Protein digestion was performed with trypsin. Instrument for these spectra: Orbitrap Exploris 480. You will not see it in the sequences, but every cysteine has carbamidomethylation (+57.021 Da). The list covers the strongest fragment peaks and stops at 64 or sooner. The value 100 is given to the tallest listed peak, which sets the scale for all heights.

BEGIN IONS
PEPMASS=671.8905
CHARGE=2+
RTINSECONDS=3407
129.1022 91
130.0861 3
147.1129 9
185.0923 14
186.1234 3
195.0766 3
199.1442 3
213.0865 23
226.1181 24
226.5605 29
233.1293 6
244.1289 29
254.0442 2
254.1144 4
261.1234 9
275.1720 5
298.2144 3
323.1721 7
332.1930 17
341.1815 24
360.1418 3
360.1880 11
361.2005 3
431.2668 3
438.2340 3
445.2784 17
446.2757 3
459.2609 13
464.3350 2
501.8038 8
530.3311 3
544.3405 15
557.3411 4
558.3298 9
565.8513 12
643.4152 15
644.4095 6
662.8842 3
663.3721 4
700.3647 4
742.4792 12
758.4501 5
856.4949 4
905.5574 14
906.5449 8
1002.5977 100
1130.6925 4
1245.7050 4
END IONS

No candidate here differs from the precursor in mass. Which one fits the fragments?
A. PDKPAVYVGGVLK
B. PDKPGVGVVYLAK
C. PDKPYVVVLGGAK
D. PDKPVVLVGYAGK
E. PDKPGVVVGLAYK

PDKPYVVVLGGAK, labeled C. b and y ions matched: 10 for A, 10 for B, 17 for C, 11 for D and 10 for E.

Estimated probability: 99%
Peak labels:
147.11: y1
275.17: y3
332.19: y4
445.28: y5
544.34: y6
643.42: y7
742.48: y8
905.56: y9
1002.60: y10
501.80: y10++
1130.69: y11
565.85: y11++
1245.71: y12
213.09: b2
341.18: b3
438.23: b4
700.36: b6
129.10: y1-H2O
130.09: y1-NH3
557.34: y11-NH3++
195.08: b2-H2O
323.17: b3-H2O
185.09: a2
662.88: prec-H2O++
663.37: prec-NH3++
199.14: internal VV
233.13: internal PY-CO
244.13: internal DK
261.12: internal PY
298.21: internal VVV
459.26: internal PYVV
558.33: internal PYVVV